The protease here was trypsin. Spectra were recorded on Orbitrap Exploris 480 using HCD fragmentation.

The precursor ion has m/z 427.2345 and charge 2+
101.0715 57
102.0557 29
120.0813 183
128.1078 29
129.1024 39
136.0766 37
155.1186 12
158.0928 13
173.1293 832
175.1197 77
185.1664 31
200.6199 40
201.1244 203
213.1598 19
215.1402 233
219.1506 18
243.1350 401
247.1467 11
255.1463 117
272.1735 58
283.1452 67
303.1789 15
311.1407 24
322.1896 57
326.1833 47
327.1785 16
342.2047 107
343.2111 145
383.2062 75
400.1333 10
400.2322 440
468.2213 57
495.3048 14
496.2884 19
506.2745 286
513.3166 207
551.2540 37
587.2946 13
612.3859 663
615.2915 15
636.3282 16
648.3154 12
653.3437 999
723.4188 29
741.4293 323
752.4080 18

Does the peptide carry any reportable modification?
No, none to report.

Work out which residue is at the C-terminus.
The residue is arginine (R).

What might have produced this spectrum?
TVFYAPR 0.99

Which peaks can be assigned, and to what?
120.0813 is immonium F, 136.0766 is immonium Y, 158.0928 is y(1)-NH3, 173.1293 is a(2), 175.1197 is y(1), 201.1244 is b(2), 219.1506 is int(VF-CO), 247.1467 is int(VF), 255.1463 is y(2)-NH3, 272.1735 is y(2), 283.1452 is int(FY-CO), 311.1407 is int(FY), 326.1833 is y(3)-NH3, 327.1785 is y(5)++, 343.2111 is y(3), 506.2745 is y(4), 653.3437 is y(5), 752.4080 is y(6)
Probable co-eluting peptide: IEVLPGAR [z=2] - 243.1350 is b(2), 303.1789 is y(3), 342.2047 is b(3), 400.2322 is y(4), 513.3166 is y(5), 612.3859 is y(6), 741.4293 is y(7)